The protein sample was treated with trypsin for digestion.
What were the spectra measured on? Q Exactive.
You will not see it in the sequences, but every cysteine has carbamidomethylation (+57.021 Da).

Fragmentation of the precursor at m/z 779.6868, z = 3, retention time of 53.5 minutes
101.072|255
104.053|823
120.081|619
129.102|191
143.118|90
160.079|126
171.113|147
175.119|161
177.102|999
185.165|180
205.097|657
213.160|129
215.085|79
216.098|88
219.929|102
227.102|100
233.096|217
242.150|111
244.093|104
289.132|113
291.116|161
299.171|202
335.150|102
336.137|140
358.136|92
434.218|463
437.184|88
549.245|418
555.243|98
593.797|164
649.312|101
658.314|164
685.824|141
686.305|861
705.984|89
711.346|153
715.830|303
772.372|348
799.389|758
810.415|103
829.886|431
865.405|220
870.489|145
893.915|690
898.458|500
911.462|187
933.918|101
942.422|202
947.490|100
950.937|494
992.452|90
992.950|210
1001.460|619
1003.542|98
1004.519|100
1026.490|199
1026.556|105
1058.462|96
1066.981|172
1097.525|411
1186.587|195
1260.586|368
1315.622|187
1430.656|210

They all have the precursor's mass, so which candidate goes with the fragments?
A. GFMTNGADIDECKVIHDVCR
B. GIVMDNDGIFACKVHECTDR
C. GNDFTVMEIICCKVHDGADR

Answer: A, GFMTNGADIDECKVIHDVCR. The number of matched b and y ions is 24 for A, 3 for B and 1 for C.

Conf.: 99%
Marked peaks: imm M 104.05, imm F 120.08, y1 175.12, a2 177.10, int. VI-CO 185.17, b2 205.10, int. VI 213.16, int. MT-H2O 215.09, int. TN 216.10, int. MT 233.10, int. GAD 244.09, int. CK 289.13, y2 335.15, b3 336.14, int. NGAD 358.14, y3 434.22, b4 437.18, y4 549.25, y9++ 593.80, y10-H2O++ 649.31, y10++ 658.31, y5 686.31, y11++ 715.83, y12++ 772.37, y6 799.39, y13++ 829.89, y14++ 865.41, y15++ 893.92, y7 898.46, y16-NH3++ 942.42, y16++ 950.94, y17-H2O++ 992.45, b18-H2O++ 992.95, y17++ 1001.46, y8 1026.56, y18-NH3++ 1058.46, y18++ 1066.98, y9 1186.59, y10 1315.62, y11 1430.66